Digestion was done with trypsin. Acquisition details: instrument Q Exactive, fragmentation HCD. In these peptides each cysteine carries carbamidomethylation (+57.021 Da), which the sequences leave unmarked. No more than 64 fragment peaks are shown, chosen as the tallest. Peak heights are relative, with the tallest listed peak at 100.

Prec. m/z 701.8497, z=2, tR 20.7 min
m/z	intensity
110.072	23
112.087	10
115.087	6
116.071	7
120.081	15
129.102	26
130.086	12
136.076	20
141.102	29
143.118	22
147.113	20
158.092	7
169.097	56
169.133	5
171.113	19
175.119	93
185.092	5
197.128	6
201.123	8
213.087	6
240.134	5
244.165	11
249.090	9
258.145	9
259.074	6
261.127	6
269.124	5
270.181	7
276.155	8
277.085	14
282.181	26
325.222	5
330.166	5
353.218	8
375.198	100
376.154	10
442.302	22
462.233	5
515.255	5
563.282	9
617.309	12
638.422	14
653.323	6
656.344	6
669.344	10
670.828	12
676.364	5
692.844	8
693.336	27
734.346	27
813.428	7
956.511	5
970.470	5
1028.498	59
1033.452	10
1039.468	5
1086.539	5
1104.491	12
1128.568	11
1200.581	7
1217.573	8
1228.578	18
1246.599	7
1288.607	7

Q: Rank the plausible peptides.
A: PALACRPFDAER, probability 0.99

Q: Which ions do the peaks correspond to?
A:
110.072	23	unassigned
112.087	10	imm(R-NH3)
115.087	6	unassigned
116.071	7	unassigned
120.081	15	imm(F)
129.102	26	unassigned
130.086	12	unassigned
136.076	20	unassigned
141.102	29	a2
143.118	22	unassigned
147.113	20	unassigned
158.092	7	y1-NH3
169.097	56	b2
169.133	5	unassigned
171.113	19	unassigned
175.119	93	y1
185.092	5	unassigned
197.128	6	unassigned
201.123	8	unassigned
213.087	6	unassigned
240.134	5	unassigned
244.165	11	unassigned
249.090	9	unassigned
258.145	9	unassigned
259.074	6	unassigned
261.127	6	unassigned
269.124	5	unassigned
270.181	7	unassigned
276.155	8	unassigned
277.085	14	unassigned
282.181	26	b3
325.222	5	a4
330.166	5	unassigned
353.218	8	b4
375.198	100	y3
376.154	10	unassigned
442.302	22	unassigned
462.233	5	unassigned
515.255	5	unassigned
563.282	9	unassigned
617.309	12	unassigned
638.422	14	unassigned
653.323	6	y11 2+
656.344	6	unassigned
669.344	10	b6
670.828	12	unassigned
676.364	5	unassigned
692.844	8	prec-H2O 2+
693.336	27	prec-NH3 2+
734.346	27	y6
813.428	7	unassigned
956.511	5	unassigned
970.470	5	unassigned
1028.498	59	b9
1033.452	10	y8-NH3
1039.468	5	unassigned
1086.539	5	unassigned
1104.491	12	y9-NH3
1128.568	11	unassigned
1200.581	7	a11
1217.573	8	y10-NH3
1228.578	18	b11
1246.599	7	unassigned
1288.607	7	y11-NH3

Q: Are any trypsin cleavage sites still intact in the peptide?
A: No, none.

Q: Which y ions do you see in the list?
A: y1, y3, y6 and y11.

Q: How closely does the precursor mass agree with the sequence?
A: Taking 701.8484 as the calculated m/z, the error equals +1.8 ppm.

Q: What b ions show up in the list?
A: b2, b3, b4, b6, b9 and b11.